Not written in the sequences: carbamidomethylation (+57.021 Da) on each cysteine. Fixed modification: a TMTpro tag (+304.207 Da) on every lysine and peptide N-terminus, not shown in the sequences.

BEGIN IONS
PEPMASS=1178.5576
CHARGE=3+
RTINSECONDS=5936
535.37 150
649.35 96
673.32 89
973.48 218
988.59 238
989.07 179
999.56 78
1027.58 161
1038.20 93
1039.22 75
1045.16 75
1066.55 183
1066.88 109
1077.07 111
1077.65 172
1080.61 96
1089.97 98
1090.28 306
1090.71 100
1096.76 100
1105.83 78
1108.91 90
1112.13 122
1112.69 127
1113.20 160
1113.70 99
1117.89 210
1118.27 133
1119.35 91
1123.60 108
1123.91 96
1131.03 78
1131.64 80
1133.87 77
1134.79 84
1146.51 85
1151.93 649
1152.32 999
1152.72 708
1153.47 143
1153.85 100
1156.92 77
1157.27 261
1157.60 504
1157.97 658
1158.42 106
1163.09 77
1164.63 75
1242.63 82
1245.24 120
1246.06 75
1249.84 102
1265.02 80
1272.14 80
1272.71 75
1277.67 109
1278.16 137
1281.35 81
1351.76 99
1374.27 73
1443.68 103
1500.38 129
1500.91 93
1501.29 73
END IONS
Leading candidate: DDNPNLPPLVRPEVDVM(ox)CTAFHDNEATF [tentative, 50%]
Fragment matches: 1152.32 = y10 | 1090.28 = b26^3+ | 988.59 = b15^2+ | 973.48 = b6 | 1066.55 = b25^3+ | 535.37 = b2 | 1500.38 = y26^2+ | 1277.67 = b20^2+ | 1443.68 = y25^2+ | 1123.91 = b27^3+ | 649.35 = b3 | 1038.20 = b16^2+ | 1281.35 = y22^2+

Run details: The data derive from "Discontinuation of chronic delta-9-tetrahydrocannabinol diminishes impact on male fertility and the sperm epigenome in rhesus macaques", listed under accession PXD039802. Origin (species): Macaca mulatta. Sample conditions: run type: fraction series; material: seminal fluid; mixed conditions: pre-THC, moderate THC, heavy THC and post-discontinuation samples plus pooled reference. Proteins were digested with trypsin. Note that the instrument was Orbitrap Fusion. Fragment tolerance: 0.5 m/z.